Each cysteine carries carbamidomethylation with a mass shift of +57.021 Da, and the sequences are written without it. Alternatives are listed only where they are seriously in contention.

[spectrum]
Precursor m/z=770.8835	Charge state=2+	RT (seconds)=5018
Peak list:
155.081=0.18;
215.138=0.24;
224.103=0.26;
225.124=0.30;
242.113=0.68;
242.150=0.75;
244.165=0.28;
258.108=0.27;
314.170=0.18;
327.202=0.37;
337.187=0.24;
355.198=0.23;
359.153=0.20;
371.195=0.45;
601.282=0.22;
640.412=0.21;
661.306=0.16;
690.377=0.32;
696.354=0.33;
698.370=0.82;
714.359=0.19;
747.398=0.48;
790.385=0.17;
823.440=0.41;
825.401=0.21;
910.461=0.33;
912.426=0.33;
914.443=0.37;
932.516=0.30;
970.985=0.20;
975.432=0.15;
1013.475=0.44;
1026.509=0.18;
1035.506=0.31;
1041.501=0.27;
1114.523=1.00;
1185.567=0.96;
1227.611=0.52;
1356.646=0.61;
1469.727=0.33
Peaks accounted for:
- 244.165: y2 +PK
- 661.306: y5 +ACW
- 975.432: y8 +NAE
- 1185.567: y10 +PL
- 155.081: b2 +PG
- 242.113: b3 +S
- 355.198: b4 +L
- 224.103: b3-H2O
- 337.187: b4-H2O
- 327.202: a4
ID: PGSLPLNAEACWPK isolated at M+1, probability 90%
Chemical formula: C69H106N18O20S | Observed mass: 1539.752 Da (M+1 peak) | Order taken from the database: P1-G2, P5-L6, N7-E9, A10-W12, P13-K14
Likely also present: IQEITEQLEITTSEYEKEK/3 at m/z 771.05, with b2 242.150, y5 696.354, b6 714.359, y6 825.401, y7 912.426, y8 1013.475, y9 1114.523, y10 1227.611, y11 1356.646, y12 1469.727

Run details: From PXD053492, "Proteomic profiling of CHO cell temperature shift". Source organism: Cricetulus griseus. The proteins had been digested by trypsin. Instrument: Orbitrap Eclipse, HCD.